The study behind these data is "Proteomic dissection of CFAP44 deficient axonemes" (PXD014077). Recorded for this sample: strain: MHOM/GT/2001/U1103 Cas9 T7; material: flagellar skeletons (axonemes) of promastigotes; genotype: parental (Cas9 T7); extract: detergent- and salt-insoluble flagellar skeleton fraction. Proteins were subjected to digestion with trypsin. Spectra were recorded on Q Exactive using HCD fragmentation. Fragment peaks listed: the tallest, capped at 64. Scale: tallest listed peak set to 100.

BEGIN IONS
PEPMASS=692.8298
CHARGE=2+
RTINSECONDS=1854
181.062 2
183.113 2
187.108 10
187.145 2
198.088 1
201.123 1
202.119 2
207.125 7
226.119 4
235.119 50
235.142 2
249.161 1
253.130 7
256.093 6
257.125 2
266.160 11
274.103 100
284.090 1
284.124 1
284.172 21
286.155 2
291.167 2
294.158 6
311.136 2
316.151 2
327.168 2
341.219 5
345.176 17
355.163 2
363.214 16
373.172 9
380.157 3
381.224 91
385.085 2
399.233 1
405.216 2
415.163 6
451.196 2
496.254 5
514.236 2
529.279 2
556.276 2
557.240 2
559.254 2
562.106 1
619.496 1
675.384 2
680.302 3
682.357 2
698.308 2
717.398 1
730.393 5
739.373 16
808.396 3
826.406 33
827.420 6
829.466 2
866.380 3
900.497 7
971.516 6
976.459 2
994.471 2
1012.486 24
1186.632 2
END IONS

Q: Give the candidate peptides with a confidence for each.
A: TGDVWSGSVDPHK
Confidence in the match: almost certain, 99%
Runners-up: none in contention

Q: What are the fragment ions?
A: 284.172 (y2); 381.224 (y3); 496.254 (y4); 682.357 (y6); 739.373 (y7); 826.406 (y8); 1012.486 (y9); 556.276 (y10++); 274.103 (b3); 373.172 (b4); 559.254 (b5); 266.160 (y2-H2O); 363.214 (y3-H2O); 808.396 (y8-H2O); 994.471 (y9-H2O); 256.093 (b3-H2O); 355.163 (b4-H2O); 345.176 (a4); 187.108 (int SV); 207.125 (int PH-CO); 235.119 (int PH); 286.155 (int VW)

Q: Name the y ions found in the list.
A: y2, y3, y4, y6, y7, y8, y9 and y10.

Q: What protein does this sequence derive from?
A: Paraflagellar rod component (LMXM_36_5870, E9AU22), residues 359 to 371.